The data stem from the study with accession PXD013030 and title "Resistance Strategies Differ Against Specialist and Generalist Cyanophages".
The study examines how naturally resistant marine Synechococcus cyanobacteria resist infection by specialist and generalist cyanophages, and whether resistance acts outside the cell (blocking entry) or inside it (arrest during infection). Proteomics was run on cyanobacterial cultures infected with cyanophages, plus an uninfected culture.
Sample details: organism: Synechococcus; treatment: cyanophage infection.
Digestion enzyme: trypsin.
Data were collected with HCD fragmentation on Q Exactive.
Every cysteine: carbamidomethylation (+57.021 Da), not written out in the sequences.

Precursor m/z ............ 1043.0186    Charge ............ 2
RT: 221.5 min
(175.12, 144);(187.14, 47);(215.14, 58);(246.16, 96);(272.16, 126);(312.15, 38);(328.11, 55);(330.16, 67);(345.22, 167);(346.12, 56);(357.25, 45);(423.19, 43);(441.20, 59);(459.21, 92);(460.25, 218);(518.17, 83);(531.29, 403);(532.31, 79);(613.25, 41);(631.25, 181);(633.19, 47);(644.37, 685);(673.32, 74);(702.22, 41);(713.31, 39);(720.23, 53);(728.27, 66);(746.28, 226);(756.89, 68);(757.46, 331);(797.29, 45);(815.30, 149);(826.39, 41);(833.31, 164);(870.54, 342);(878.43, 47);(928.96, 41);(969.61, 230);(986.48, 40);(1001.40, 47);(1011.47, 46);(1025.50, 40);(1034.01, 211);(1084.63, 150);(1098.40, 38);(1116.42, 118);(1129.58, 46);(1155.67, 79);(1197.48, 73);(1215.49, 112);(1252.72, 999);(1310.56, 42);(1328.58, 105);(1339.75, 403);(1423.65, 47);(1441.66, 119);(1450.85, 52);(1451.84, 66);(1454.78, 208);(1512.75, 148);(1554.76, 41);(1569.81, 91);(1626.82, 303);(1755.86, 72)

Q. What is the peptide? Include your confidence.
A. LN[Deamidated]TEGDDSPADVLILADVAR
Match probability: 0.98
Alternatives: none close

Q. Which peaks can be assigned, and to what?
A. 175.12 (y1) | 246.16 (y2) | 312.15 (b3-18) | 328.11 (internal N[Deamidated]TE-18) | 330.16 (b3) | 345.22 (y3) | 346.12 (internal N[Deamidated]TE) | 441.20 (b4-18) | 459.21 (b4) | 460.25 (y4) | 531.29 (y5) | 613.25 (b6-18) | 631.25 (b6) | 644.37 (y6) | 728.27 (b7-18) | 746.28 (b7) | 757.46 (y7) | 815.30 (b8-18) | 833.31 (b8) | 870.54 (y8) | 878.43 (y17^2) | 928.96 (y18^2) | 969.61 (y9) | 986.48 (y19^2) | 1001.40 (b10) | 1034.01 (precursor-18^2) | 1084.63 (y10) | 1098.40 (b11-18) | 1116.42 (b11) | 1155.67 (y11) | 1197.48 (b12-18) | 1215.49 (b12) | 1252.72 (y12) | 1310.56 (b13-18) | 1328.58 (b13) | 1339.75 (y13) | 1423.65 (b14-18) | 1441.66 (b14) | 1454.78 (y14) | 1554.76 (b15) | 1569.81 (y15) | 1626.82 (y16) | 1755.86 (y17)

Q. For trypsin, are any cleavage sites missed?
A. Zero missed sites.